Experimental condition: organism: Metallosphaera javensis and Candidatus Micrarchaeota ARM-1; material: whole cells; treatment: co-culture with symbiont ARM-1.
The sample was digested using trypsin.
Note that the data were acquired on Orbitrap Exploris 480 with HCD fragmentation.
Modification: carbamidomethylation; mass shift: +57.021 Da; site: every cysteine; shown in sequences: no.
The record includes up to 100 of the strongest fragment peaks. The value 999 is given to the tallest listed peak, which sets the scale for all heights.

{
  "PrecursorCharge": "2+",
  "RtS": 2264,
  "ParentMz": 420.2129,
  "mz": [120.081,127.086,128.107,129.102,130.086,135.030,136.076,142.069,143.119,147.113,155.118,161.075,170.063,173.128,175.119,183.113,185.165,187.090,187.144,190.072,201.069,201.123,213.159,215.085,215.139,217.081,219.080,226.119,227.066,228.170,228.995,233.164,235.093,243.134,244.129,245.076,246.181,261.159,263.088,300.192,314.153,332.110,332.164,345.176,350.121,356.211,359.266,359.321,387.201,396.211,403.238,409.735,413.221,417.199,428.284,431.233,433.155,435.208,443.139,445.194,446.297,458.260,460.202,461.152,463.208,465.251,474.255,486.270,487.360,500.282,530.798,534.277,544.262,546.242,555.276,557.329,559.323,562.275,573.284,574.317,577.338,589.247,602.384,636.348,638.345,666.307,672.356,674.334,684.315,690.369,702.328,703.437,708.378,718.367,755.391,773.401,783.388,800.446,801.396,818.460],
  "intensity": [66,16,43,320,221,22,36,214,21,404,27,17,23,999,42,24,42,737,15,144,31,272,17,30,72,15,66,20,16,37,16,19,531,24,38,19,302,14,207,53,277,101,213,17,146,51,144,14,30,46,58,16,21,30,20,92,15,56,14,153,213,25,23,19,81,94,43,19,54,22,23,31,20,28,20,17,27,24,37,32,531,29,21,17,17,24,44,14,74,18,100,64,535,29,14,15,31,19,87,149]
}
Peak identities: y1 +K 147.113; y2 +V 246.181; y3 +L 359.266; y4 +S 446.297; y5 +M 577.338; y6 +M 708.378; b2 +MM 263.088; y1-H2O 129.102; y1-NH3 130.086; y2-H2O 228.170; y4-H2O 428.284; y4-NH3²⁺ 215.139; y5-H2O 559.323; y6-H2O 690.369; b2-H2O 245.076; a2 235.093; internal SLV 300.192; internal MSL-H2O 314.153; internal MMS-H2O 332.110; internal MSL 332.164; internal MMS 350.121; internal MSLV 431.233
Candidates, best first:
1. MMMSLVK: high
Mods: none; Theoretical neutral mass: 838.4115 Da; Error: -0.3 ppm; Explained intensity: 48%; Precursor neutral mass: 838.411 Da; Stretches of unproven order: none